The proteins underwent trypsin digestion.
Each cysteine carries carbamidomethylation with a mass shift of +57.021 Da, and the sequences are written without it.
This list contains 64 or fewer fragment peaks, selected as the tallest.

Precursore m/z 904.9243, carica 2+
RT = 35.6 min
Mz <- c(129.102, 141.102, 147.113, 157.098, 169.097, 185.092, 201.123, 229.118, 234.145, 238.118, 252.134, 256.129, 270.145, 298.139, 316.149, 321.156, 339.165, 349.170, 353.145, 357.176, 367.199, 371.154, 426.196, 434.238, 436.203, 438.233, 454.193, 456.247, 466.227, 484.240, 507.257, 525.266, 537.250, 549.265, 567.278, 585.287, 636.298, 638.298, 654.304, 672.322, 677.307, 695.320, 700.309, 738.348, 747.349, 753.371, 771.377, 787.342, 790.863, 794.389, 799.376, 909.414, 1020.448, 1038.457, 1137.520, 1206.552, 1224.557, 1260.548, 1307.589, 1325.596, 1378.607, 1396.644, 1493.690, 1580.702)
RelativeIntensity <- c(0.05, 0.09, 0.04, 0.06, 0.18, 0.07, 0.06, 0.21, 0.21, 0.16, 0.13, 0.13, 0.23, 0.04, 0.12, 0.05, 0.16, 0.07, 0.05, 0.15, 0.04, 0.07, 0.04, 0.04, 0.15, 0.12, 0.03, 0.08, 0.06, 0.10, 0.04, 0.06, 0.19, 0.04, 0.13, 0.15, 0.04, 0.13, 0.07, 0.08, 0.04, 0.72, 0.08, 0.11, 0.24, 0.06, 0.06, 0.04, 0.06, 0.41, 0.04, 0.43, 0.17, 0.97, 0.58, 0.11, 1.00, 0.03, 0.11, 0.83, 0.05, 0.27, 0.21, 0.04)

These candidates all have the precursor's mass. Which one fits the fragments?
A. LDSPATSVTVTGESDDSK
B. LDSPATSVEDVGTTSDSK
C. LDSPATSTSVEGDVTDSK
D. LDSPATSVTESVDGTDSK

B, i.e. LDSPATSVEDVGTTSDSK.

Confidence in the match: high
Peak assignments: 147.113 y1, 234.145 y2, 349.170 y3, 436.203 y4, 537.250 y5, 638.298 y6, 695.320 y7, 794.389 y8, 909.414 y9, 1038.457 y10, 1137.520 y11, 1224.557 y12, 1325.596 y13, 1396.644 y14, 1493.690 y15, 747.349 y15^2, 790.863 y16^2, 229.118 b2, 316.149 b3, 484.240 b5, 585.287 b6, 672.322 b7, 129.102 y1-H2O, 677.307 y7-H2O, 1020.448 y10-H2O, 1206.552 y12-H2O, 1307.589 y13-H2O, 738.348 y15-H2O^2, 298.139 b3-H2O, 466.227 b5-H2O, 567.278 b6-H2O, 654.304 b7-H2O, 753.371 b8-H2O, 201.123 a2, 456.247 a5, 141.102 PA-CO internal, 157.098 VG internal, 169.097 PA internal, 185.092 SP internal, 238.118 SPA-H2O internal, 252.134 PAT-H2O internal, 256.129 SPA internal, 270.145 PAT internal, 357.176 SPAT internal, 371.154 DSPA internal